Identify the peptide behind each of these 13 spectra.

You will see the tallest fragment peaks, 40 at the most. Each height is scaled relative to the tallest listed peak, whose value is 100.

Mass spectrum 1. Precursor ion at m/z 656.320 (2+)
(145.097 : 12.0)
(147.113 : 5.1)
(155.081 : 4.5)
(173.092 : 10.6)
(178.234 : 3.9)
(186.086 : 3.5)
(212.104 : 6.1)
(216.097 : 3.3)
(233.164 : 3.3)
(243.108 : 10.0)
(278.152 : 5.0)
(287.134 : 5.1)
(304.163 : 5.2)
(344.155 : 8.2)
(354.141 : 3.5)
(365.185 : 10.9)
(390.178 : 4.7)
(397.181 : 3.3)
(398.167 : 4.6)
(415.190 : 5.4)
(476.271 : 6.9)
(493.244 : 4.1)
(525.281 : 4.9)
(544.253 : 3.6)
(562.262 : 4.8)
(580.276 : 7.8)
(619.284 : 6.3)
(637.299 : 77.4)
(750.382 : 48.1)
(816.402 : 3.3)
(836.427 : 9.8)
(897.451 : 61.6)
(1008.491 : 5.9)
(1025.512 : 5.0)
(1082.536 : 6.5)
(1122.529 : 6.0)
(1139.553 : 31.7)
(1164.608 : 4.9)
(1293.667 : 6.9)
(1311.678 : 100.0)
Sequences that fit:
1. ATGGQFIGSQSMK (confidence 99%)
Molecular formula: C55H90N16O19S
Monoisotopic mass: 1310.6289 Da
Cleavages seen: 11 of 12
Neutral mass: 1310.625 Da
Stretches of unproven order: A1-T2
Peak identities: {"a2": 145.097, "y1": 147.113, "b2-H2O": 155.081, "b2": 173.092, "GQ internal": 186.086, "b3-H2O": 212.104, "SQ internal": 216.097, "GGQ internal": 243.108, "y2": 278.152, "b4": 287.134, "TGGQ internal": 344.155, "y3": 365.185, "GGQF internal": 390.178, "b5-H2O": 397.181, "b5-NH3": 398.167, "b5": 415.190, "y4": 493.244, "b6-H2O": 544.253, "b6": 562.262, "y5": 580.276, "y6-H2O": 619.284, "y6": 637.299, "y7": 750.382, "y8": 897.451, "y9-NH3": 1008.491, "y9": 1025.512, "y10": 1082.536, "y11-NH3": 1122.529, "y11": 1139.553}

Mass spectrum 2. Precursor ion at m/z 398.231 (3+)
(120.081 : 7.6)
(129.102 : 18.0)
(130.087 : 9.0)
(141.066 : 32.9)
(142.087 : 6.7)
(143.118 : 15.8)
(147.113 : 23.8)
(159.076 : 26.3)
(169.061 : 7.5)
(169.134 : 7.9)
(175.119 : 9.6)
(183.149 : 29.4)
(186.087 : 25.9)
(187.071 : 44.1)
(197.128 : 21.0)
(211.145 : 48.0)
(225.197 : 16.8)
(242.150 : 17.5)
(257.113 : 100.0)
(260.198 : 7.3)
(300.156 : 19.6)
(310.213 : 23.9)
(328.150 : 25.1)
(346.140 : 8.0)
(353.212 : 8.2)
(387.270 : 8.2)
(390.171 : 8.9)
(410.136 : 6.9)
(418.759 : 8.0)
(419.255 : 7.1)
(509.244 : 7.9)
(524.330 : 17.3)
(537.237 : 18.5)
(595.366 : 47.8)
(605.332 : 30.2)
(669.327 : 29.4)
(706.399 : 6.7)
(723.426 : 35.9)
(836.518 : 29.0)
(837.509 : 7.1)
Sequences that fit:
1. ADAVLQAHVLR (confidence 99%)
Molecular formula: C52H89N17O15
Monoisotopic mass: 1191.6724 Da
Cleavages seen: 7 of 10
Species: Trichoplusia ni
Neutral mass: 1191.671 Da
Stretches of unproven order: A1-D2, A3-V4, V9-L10
Peak identities: {"a2": 159.076, "b2-H2O": 169.061, "y1": 175.119, "b2": 187.071, "y3": 387.270, "y7(2+)": 418.759, "y4": 524.330, "y5": 595.366, "y6-NH3": 706.399, "y6": 723.426, "y7": 836.518}

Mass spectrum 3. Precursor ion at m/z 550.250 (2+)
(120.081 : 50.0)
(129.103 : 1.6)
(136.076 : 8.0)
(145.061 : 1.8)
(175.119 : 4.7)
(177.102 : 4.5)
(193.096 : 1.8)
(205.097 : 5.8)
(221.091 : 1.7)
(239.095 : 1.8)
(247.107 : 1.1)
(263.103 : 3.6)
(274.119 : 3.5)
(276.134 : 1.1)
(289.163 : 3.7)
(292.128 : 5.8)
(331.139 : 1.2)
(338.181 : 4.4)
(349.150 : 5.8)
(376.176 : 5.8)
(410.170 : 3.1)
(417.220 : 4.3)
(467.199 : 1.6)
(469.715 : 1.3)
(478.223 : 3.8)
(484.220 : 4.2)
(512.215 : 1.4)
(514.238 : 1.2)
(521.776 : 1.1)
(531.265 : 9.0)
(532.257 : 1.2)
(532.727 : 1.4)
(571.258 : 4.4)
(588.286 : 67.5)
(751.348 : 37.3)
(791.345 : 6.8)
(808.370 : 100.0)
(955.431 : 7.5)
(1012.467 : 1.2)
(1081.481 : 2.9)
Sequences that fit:
1. SGFGYGNQNR (confidence 99%)
Molecular formula: C46H66N16O16
Monoisotopic mass: 1098.4843 Da
Cleavages seen: 9 of 9
Species: Trichoplusia ni
Neutral mass: 1098.485 Da
Stretches of unproven order: none
Peak identities: {"imm F": 120.081, "imm Y": 136.076, "b2": 145.061, "y1": 175.119, "GF-CO internal": 177.102, "GY-CO internal": 193.096, "GF internal": 205.097, "GY internal": 221.091, "b3-H2O": 274.119, "y2": 289.163, "b3": 292.128, "b4-H2O": 331.139, "b4": 349.150, "y6(2+)": 376.176, "y3": 417.220, "y8-NH3(2+)": 469.715, "y8(2+)": 478.223, "a5": 484.220, "b5": 512.215, "y4-NH3": 514.238, "y4": 531.265, "y5-NH3": 571.258, "y5": 588.286, "y6": 751.348, "y7-NH3": 791.345, "y7": 808.370, "y8": 955.431, "y9": 1012.467}

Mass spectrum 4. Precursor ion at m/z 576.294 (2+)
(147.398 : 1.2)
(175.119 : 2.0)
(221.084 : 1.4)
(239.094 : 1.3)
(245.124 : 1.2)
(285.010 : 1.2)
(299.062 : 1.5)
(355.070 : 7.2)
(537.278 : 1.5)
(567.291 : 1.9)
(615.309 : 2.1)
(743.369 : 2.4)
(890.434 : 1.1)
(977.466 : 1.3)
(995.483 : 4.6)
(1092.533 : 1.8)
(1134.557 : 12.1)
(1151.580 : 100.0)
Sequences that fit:
1. RSELEQFSR (confidence 90%)
Molecular formula: C48H78N16O17
Monoisotopic mass: 1150.5731 Da
Cleavages seen: 5 of 8
Species: Trichoplusia ni
Neutral mass: 1150.573 Da
Stretches of unproven order: S2-E5
Peak identities: {"y1": 175.119, "y2-NH3": 245.124, "y4": 537.278, "prec-H2O(2+)": 567.291, "b5": 615.309, "b6": 743.369, "b7": 890.434, "b8": 977.466, "y8": 995.483, "prec": 1151.580}

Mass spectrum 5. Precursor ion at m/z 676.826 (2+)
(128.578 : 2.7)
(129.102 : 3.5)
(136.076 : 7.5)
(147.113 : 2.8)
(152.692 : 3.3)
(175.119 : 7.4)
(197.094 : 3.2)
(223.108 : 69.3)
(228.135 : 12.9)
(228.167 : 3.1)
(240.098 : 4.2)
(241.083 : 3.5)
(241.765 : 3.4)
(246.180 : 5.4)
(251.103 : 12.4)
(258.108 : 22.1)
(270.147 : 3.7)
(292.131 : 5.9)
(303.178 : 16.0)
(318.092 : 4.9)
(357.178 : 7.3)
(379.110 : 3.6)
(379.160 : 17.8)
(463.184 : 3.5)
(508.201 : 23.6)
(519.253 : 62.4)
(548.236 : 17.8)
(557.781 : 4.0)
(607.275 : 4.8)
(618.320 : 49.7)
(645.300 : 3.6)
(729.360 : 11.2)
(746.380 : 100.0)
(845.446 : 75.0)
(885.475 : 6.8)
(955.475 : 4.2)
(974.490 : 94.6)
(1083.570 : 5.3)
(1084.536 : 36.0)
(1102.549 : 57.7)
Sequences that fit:
1. SYQEVQVSEQR (confidence 99%)
Molecular formula: C56H89N17O22
Monoisotopic mass: 1351.6368 Da
Cleavages seen: 8 of 10
Neutral mass: 1351.637 Da
Stretches of unproven order: S1-Y2, S8-E9
Peak identities: {"imm Y": 136.076, "y1": 175.119, "a2": 223.108, "VQ internal": 228.135, "QE-H2O internal": 240.098, "b2": 251.103, "QE internal": 258.108, "YQ internal": 292.131, "y2": 303.178, "QEV internal": 357.178, "b3": 379.160, "b4": 508.201, "y4": 519.253, "b5": 607.275, "y5": 618.320, "y6-NH3": 729.360, "y6": 746.380, "y7": 845.446, "y8": 974.490, "y9-H2O": 1084.536, "y9": 1102.549}

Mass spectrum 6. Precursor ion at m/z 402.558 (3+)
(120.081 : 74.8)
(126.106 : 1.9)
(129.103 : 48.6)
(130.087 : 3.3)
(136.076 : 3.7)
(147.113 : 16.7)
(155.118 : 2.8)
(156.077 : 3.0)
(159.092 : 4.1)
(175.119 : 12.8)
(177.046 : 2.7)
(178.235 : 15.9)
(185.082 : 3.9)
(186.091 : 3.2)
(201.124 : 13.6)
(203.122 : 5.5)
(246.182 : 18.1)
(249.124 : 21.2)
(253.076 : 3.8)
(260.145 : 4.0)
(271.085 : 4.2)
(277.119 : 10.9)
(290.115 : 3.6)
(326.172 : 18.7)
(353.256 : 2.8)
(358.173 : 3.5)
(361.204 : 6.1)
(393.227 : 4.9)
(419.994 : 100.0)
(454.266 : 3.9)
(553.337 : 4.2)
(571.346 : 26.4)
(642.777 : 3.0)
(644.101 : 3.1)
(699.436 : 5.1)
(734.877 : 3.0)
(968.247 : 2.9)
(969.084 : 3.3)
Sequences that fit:
1. FEVMKPLDVK (confidence 99%)
Molecular formula: C56H92N12O15S
Monoisotopic mass: 1204.6526 Da
Cleavages seen: 6 of 9
Neutral mass: 1204.652 Da
Stretches of unproven order: F1-E2, V3-M4, P6-L7
Peak identities: {"imm F": 120.081, "y1-H2O": 129.103, "y1-NH3": 130.087, "y1": 147.113, "y2": 246.182, "a2": 249.124, "MK internal": 260.145, "b2": 277.119, "PLD internal": 326.172, "b3-H2O": 358.173, "y3": 361.204, "KPLD internal": 454.266, "y5-H2O": 553.337, "y5": 571.346, "y6": 699.436}

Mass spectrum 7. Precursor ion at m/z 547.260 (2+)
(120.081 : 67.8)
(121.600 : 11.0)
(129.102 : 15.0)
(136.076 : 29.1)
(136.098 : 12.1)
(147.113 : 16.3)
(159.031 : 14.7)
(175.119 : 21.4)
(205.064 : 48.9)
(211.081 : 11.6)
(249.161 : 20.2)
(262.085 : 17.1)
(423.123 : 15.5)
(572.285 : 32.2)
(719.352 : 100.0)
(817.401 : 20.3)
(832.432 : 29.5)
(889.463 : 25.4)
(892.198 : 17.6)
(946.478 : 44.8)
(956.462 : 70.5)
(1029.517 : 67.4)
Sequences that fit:
1. M[Oxidation]GGLFSYFR (confidence 99%)
Molecular formula: C51H72N12O13S
Monoisotopic mass: 1092.5063 Da
Cleavages seen: 6 of 8
Neutral mass: 1092.505 Da
Stretches of unproven order: S6-F8
Peak identities: {"imm F": 120.081, "imm Y": 136.076, "y1": 175.119, "b2": 205.064, "b3": 262.085, "y4": 572.285, "y5": 719.352, "y6": 832.432, "y7": 889.463, "y8": 946.478}

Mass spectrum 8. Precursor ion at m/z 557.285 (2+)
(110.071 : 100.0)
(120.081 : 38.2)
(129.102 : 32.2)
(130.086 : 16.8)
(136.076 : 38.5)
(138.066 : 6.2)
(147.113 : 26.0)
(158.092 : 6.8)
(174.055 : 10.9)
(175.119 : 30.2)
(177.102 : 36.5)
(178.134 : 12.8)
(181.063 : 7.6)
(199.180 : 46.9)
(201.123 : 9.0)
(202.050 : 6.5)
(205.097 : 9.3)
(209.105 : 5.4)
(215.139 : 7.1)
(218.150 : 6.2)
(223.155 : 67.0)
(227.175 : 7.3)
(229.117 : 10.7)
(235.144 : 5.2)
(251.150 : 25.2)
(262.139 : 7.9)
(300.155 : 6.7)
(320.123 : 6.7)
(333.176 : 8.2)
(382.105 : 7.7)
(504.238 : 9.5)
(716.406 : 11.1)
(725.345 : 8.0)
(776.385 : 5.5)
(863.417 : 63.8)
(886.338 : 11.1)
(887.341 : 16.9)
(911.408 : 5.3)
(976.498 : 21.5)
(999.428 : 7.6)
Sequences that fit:
1. HISC[Carbamidomethyl]LAAWR (confidence 99%)
Molecular formula: C49H76N16O12S
Monoisotopic mass: 1112.5549 Da
Cleavages seen: 4 of 8
Neutral mass: 1112.555 Da
Stretches of unproven order: C4-W8
Peak identities: {"imm H": 110.071, "y1-NH3": 158.092, "y1": 175.119, "IS internal": 201.123, "a2": 223.155, "b2": 251.150, "y6": 776.385, "y7": 863.417, "y8": 976.498}

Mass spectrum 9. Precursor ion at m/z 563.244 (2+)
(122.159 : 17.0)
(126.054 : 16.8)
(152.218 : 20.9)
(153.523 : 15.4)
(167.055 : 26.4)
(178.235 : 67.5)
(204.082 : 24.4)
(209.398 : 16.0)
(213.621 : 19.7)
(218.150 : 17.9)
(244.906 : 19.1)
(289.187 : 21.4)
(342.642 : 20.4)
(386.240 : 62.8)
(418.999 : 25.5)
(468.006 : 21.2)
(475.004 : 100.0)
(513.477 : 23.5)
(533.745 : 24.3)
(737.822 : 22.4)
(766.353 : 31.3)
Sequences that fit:
1. C[Carbamidomethyl]AQC[Carbamidomethyl]GYPAAK (confidence 90%)
Molecular formula: C46H72N14O15S2
Monoisotopic mass: 1124.4743 Da
Cleavages seen: 4 of 9
Species: Spodoptera frugiperda
Neutral mass: 1124.473 Da
Stretches of unproven order: C1-Q3, C4-Y6, A9-K10
Peak identities: {"a2": 204.082, "y2": 218.150, "y3": 289.187, "y4": 386.240, "y7": 766.353}

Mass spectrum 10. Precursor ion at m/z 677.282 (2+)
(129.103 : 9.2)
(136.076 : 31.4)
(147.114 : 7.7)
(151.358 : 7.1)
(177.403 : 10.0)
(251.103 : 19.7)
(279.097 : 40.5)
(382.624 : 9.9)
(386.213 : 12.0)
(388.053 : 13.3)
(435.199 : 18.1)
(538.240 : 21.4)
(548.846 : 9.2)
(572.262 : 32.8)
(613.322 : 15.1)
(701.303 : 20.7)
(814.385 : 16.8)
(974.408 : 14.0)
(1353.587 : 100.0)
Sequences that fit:
1. YDTC[Carbamidomethyl]IEHC[Carbamidomethyl]QK (confidence 99%)
Molecular formula: C55H84N16O20S2
Monoisotopic mass: 1352.5489 Da
Cleavages seen: 7 of 9
Neutral mass: 1352.549 Da
Stretches of unproven order: Y1-D2, C8-Q9
Peak identities: {"y1-H2O": 129.103, "imm Y": 136.076, "y1": 147.114, "a2": 251.103, "b2": 279.097, "y3": 435.199, "y8(2+)": 538.240, "y4": 572.262, "y5": 701.303, "y6": 814.385, "y7": 974.408}

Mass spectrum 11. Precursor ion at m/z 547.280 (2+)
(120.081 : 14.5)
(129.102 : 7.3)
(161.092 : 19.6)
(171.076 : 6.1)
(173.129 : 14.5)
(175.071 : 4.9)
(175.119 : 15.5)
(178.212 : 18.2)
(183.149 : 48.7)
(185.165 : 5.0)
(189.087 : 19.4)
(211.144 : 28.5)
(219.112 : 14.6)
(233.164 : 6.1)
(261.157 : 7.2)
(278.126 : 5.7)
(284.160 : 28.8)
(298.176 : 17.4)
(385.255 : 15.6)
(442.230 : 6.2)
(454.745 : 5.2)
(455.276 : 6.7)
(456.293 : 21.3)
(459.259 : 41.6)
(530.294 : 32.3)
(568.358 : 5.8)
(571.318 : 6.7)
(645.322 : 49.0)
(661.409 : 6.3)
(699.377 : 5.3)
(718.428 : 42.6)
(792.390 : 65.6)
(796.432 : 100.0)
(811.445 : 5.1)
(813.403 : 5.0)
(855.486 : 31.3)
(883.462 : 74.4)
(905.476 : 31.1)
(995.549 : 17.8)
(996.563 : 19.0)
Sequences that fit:
1. TSLFDAPTNK (confidence 99%)
Molecular formula: C48H76N12O17
Monoisotopic mass: 1092.5451 Da
Cleavages seen: 6 of 9
Species: Trichoplusia ni
Neutral mass: 1092.545 Da
Stretches of unproven order: T1-S2, P7-T8, N9-K10
Peak identities: {"imm F": 120.081, "y1-H2O": 129.102, "a2": 161.092, "b2-H2O": 171.076, "b2": 189.087, "y2": 261.157, "b3-H2O": 284.160, "y4-NH3": 442.230, "y4": 459.259, "y5": 530.294, "y6": 645.322, "y7": 792.390, "y8": 905.476}

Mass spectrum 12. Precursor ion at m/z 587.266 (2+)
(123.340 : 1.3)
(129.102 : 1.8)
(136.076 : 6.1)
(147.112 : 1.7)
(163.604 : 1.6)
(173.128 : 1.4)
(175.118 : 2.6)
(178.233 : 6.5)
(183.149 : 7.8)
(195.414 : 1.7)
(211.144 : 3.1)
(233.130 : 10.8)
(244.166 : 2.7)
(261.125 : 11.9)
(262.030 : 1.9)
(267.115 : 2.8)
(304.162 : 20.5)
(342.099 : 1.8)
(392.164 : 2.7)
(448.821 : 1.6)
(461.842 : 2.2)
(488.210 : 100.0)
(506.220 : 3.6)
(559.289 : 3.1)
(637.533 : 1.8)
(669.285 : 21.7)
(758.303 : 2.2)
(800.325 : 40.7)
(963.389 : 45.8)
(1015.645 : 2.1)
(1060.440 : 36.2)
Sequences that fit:
1. LPYMYSDER (confidence 99%)
Molecular formula: C52H76N12O17S
Monoisotopic mass: 1172.5172 Da
Cleavages seen: 7 of 8
Neutral mass: 1172.517 Da
Stretches of unproven order: S6-D7
Peak identities: {"imm Y": 136.076, "y1": 175.118, "a2": 183.149, "b2": 211.144, "PY-CO internal": 233.130, "PY internal": 261.125, "y2": 304.162, "PYM internal": 392.164, "y4-H2O": 488.210, "y4": 506.220, "y5": 669.285, "y6": 800.325, "y7": 963.389, "y8": 1060.440}

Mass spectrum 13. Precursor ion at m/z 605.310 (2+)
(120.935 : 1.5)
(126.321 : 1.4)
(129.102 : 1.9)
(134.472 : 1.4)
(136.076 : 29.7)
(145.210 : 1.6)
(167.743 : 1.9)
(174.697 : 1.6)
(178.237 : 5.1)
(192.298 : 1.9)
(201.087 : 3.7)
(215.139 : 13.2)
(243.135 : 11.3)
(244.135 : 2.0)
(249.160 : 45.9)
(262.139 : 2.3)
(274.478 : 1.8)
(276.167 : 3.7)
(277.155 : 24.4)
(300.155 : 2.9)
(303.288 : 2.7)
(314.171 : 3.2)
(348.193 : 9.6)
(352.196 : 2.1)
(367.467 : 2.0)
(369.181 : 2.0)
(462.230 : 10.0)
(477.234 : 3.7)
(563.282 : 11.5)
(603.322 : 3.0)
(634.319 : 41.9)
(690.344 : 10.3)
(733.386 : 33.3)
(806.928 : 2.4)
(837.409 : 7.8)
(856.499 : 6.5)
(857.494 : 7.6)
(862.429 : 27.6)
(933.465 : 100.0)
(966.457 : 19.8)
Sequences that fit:
1. YLAEVATGETR (confidence 99%)
Molecular formula: C52H84N14O19
Monoisotopic mass: 1208.6037 Da
Cleavages seen: 7 of 10
Neutral mass: 1208.605 Da
Stretches of unproven order: Y1-L2, G8-E9, T10-R11
Peak identities: {"imm Y": 136.076, "AE internal": 201.087, "a2": 249.160, "y2": 276.167, "b2": 277.155, "AEV internal": 300.155, "LAE internal": 314.171, "b3": 348.193, "y4": 462.230, "b4": 477.234, "y5": 563.282, "y6": 634.319, "y7": 733.386, "y8": 862.429, "y9": 933.465}

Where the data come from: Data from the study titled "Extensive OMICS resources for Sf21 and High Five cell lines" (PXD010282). Organisms in this study: Spodoptera frugiperda and Trichoplusia ni. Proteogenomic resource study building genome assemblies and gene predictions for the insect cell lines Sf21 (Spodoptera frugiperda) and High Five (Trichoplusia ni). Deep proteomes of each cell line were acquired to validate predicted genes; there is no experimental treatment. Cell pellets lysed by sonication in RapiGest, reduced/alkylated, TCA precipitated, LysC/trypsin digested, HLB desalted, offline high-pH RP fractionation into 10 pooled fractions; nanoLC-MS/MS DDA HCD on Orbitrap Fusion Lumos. Proteolytic enzyme: trypsin. The software merged each recognised isotope cluster into one peak at charge 1.